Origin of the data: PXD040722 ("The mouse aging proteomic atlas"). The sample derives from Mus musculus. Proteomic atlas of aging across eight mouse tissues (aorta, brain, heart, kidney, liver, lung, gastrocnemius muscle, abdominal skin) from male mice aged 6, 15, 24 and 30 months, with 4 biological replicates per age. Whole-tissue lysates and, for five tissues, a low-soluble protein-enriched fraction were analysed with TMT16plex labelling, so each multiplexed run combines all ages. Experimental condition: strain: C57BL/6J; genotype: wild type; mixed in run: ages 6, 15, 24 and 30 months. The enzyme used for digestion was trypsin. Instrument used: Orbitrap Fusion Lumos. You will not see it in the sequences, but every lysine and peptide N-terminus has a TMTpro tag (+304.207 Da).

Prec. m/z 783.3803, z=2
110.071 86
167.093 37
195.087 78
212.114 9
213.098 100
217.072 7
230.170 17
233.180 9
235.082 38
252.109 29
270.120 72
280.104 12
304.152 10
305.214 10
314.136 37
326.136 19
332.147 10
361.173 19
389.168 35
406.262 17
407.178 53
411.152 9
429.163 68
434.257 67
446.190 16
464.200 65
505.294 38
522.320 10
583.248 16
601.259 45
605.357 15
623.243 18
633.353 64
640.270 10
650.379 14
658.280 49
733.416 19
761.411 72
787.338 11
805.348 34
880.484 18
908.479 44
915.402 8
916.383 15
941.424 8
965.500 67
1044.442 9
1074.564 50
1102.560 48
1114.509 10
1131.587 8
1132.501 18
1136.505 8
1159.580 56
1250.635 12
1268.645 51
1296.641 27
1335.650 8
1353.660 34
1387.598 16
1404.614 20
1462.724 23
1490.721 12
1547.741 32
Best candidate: EAQQFGHGHGHG
Est. probability: 0.99
PTMs: only the fixed ones; Molecular formula: C61[13C]7H97N21[15N]2O20; Error: +0.3 ppm; Explained intensity: 74%; Cleavages seen: 11 of 11; Protein match: Suprabasin (Sbsn, Q8CIT9); Residues: 435-446; Taxon: Mus musculus
Peak identities: H immonium (110.071); y2-H2O (195.087); y2 (213.098); y3-H2O (252.109); y3 (270.120); whole tag (305.214); int HGH (332.147); y4-H2O (389.168); a1 (406.262); y4 (407.178); b1 (434.257); y5 (464.200); b2 (505.294); y6 (601.259); a3 (605.357); b3 (633.353); y7 (658.280); a4 (733.416); b4 (761.411); y8 (805.348); a5 (880.484); b5 (908.479); y9-NH3 (916.383); b6 (965.500); y10-NH3 (1044.442); a7 (1074.564); b7 (1102.560); a8 (1131.587); y11 (1132.501); b8 (1159.580); a9 (1268.645); b9 (1296.641); b10-H2O (1335.650); b10 (1353.660); a11 (1462.724); b11 (1490.721)